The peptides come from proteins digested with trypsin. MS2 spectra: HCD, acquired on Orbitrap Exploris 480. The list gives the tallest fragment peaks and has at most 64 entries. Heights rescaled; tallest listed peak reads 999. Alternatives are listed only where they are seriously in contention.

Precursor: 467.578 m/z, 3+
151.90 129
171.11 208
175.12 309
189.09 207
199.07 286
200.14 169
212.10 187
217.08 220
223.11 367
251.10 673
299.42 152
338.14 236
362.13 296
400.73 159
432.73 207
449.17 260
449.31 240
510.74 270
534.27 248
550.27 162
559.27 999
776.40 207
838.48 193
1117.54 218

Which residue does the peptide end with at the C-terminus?
Arginine [R].

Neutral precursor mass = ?
First m/z − 1.00728, then × 3: 1399.712 Da.

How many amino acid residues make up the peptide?
12 residues.

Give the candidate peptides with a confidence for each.
LGLPDENKVEMR
Match confidence: 0.99
Close rivals: n/a

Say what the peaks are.
559.27 [y9(2+)], 175.12 [y1], 510.74 [y8(2+)], 534.27 [y4], 1117.54 [y9], 171.11 [b2], 776.40 [y6], 550.27 [y9-H2O(2+)]

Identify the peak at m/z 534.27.
The ion observed at m/z 534.27 is y4. It represents the last 4 residues (VEMR), charge 1+.

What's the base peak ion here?
The signal at m/z 559.27 corresponds to y9(2+), namely the last 9 residues (PDENKVEMR), charge 2+.

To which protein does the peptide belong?
Chloride channel CLIC-like protein 1 (Clcc1, Q99LI2), residues 111 to 122.

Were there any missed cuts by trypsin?
1 missed, following K8.